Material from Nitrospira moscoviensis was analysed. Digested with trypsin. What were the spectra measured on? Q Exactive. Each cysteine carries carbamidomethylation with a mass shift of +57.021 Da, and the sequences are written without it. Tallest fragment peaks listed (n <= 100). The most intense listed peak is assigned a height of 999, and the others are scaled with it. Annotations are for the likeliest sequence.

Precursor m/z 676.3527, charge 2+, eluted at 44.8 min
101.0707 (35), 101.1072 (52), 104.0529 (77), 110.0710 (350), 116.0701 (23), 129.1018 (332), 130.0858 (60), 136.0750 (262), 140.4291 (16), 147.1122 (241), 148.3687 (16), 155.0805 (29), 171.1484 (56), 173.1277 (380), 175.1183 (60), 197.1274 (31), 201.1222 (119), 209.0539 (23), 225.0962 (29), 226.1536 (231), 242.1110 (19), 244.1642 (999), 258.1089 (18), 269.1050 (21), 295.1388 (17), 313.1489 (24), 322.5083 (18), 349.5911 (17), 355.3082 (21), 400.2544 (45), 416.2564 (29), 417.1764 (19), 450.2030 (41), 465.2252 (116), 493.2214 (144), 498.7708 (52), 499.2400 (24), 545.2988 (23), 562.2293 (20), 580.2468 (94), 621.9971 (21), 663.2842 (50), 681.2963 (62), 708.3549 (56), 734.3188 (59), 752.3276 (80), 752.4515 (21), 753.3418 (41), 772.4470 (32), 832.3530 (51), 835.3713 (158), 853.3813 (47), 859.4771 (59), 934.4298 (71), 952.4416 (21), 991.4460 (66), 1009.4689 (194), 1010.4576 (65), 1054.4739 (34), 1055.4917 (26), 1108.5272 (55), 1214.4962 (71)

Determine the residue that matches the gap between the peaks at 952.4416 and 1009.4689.
The gap amounts to 57.0273; the matching residue is glycine (G) at residue mass 57.0215.

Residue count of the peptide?
Residues: 13.

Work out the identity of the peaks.
147.1122 (y1 +K); 244.1642 (y2 +P); 400.2544 (y4 +GV); 772.4470 (y8); 859.4771 (y9 +S); 498.7708 (y10^2 +H); 493.2214 (b4); 580.2468 (b5 +S); 681.2963 (b6 +T); 752.3276 (b7 +A); 853.3813 (b8 +T); 952.4416 (b9 +V); 1009.4689 (b10 +G); 1108.5272 (b11 +V); 129.1018 (y1-H2O); 130.0858 (y1-NH3); 226.1536 (y2-H2O); 562.2293 (b5-H2O); 663.2842 (b6-H2O); 734.3188 (b7-H2O); 835.3713 (b8-H2O); 934.4298 (b9-H2O); 991.4460 (b10-H2O); 197.1274 (a2); 465.2252 (a4); 173.1277 (int TV-CO); 201.1222 (int TV); 225.0962 (int HS); 269.1050 (int MH); 101.0707 (Q immonium); 101.1072 (K immonium); 104.0529 (M immonium); 110.0710 (H immonium)

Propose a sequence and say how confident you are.
* [-17.0265]-QIMHSTATVGVPK - almost certain